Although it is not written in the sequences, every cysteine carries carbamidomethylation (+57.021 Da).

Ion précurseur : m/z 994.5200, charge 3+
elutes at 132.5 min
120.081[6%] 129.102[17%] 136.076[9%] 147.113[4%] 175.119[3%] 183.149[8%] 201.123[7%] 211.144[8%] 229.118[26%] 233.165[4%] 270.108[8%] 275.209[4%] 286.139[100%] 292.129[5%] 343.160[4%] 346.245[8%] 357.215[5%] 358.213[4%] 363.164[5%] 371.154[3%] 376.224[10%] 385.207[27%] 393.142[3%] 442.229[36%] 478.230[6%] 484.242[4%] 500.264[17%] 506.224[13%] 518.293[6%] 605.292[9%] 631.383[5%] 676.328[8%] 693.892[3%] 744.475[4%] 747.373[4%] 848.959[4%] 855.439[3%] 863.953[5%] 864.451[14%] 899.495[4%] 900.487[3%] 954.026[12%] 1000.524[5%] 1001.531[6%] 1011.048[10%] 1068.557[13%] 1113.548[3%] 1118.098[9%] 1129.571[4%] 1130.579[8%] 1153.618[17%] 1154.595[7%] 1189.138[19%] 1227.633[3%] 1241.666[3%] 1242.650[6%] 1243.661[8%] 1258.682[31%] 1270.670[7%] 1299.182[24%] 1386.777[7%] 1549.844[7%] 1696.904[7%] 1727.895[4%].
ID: (fo)-SLGVGYAAVDNPIFYKPNTAMLLGDAKK, probability 85%; S(fo)LGVGYAAVDNPIFYKPNTAMLLGDAKK, probability 5%
The doubt is over which residue is modified.
PTMs: formylation on the N-terminus; Formula: C136H213N33O40S; Monoisotopic mass: 2980.5368 Da; Precursor mass error: +0.4 ppm; Backbone bonds with an ion: 19 of 27; From protein: NAD(P) transhydrogenase, mitochondrial (Nnt, Q61941); Precursor neutral mass: 2980.538 Da
Peak annotations under the best match: 120.081 [imm(F)], 129.102 [y(1)-H2O], 136.076 [imm(Y)], 147.113 [y(1)], 183.149 [int PI-CO], 201.123 [a(2)], 211.144 [int PI], 229.118 [b(2)], 275.209 [y(2)], 286.139 [b(3)], 292.129 [int GYA], 346.245 [y(3)], 357.215 [a(4)], 358.213 [int PIF], 363.164 [int GYAA], 385.207 [b(4)], 442.229 [b(5)], 518.293 [y(5)], 605.292 [b(6)], 631.383 [y(6)], 676.328 [b(7)], 693.892 [y(13) 2+], 747.373 [b(8)], 848.959 [y(15) 2+], 954.026 [y(17) 2+], 1011.048 [y(18) 2+], 1068.557 [y(19) 2+], 1118.098 [y(20) 2+], 1153.618 [y(21) 2+], 1189.138 [y(22) 2+], 1241.666 [y(12)-NH3], 1258.682 [y(12)], 1270.670 [y(23) 2+], 1299.182 [y(24) 2+], 1386.777 [y(13)], 1549.844 [y(14)], 1696.904 [y(15)]

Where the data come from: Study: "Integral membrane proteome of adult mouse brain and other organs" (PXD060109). The biological source of the sample is Mus musculus. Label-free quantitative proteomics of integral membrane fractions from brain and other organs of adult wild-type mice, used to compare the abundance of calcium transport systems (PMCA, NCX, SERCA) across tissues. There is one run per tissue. Experimental condition: genotype: wild type; material: heart; extract: integral membrane fraction (carbonate-extracted); time: adult. Digested with trypsin.